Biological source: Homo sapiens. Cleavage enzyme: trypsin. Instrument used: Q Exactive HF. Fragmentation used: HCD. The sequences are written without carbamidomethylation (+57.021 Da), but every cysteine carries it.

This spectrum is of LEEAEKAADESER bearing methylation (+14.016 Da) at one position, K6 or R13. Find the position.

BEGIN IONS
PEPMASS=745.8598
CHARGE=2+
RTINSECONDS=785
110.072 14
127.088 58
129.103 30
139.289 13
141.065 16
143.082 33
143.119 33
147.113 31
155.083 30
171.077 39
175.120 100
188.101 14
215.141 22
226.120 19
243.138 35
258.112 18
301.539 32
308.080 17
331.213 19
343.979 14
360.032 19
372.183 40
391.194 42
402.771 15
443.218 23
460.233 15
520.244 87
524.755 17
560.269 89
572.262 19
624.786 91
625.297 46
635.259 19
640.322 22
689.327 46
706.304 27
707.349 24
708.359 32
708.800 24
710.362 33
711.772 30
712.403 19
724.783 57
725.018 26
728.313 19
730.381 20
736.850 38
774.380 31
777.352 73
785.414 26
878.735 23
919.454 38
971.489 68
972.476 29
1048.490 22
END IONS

It is on K6, making the peptide LEEAEK(me)AADESER. Placement on K6 fits y1 at 175.120, y4 at 520.244 and y7 at 777.352; placement on R13 does not.

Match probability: 0.90
Interpreted peaks: {"y1": 175.120, "y11(2+)": 624.786, "y10(2+)": 560.269, "y4": 520.244, "y7": 777.352, "b9": 971.489, "y12(2+)": 689.327, "y3": 391.194, "b3": 372.183, "precursor-H2O(2+)": 736.850, "y8": 919.454, "b2": 243.138, "internal-AA": 143.082, "y6": 706.304, "b7": 785.414, "b4": 443.218, "a2": 215.141, "y9": 1048.490, "y5": 635.259, "b5": 572.262, "internal-AAD": 258.112, "y9(2+)": 524.755, "y8(2+)": 460.233}